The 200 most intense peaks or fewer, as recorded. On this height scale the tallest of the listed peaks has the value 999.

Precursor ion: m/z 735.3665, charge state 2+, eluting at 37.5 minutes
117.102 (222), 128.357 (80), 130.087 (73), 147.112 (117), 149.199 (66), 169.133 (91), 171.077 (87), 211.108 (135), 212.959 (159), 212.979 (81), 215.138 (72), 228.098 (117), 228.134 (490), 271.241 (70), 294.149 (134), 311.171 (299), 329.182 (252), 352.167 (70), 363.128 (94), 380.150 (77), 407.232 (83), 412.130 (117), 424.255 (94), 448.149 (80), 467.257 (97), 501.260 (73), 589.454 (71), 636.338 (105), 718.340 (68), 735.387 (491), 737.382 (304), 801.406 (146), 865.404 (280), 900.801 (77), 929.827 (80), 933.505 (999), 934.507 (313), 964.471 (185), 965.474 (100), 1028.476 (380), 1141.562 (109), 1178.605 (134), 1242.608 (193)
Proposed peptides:
1. VQTIYGGTNEIM(ox)K (confident, 99%)
PTMs: oxidation on M12
Chemical formula: C63H104N16O22S
Calculated monoisotopic mass: 1468.7232 Da
Precursor mass error: -3.2 ppm
Organism: Bos taurus
Order not shown by the fragments: V1-Q2, G6-E10
Labelled peaks:
- 228.13: b2+
- 1028.48: y9+
- 311.17: b3-H2O+
- 865.40: y8+
- 329.18: b3+
- 1242.61: y11+
- 964.47: y9-CH4SO+
- 801.41: y8-CH4SO+
- 211.11: b2-NH3+
- 1178.61: y11-CH4SO+
- 294.15: y2+
- 147.11: y1+
- 1141.56: y10+
- 965.47: y9-CH4SO+ 13C
- 424.26: b4-H2O+
- 407.23: y3+
- 130.09: y1-NH3+
- 215.14: internal TI

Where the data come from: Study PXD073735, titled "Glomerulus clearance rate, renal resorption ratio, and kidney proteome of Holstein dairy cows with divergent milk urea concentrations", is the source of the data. The sample originates from Bos taurus. Sample details: strain: German Holstein; material: kidney cortex and medulla; medium: total mixed ration, 15% crude protein. The digest was prepared with trypsin. The instrument used was Q Exactive HF.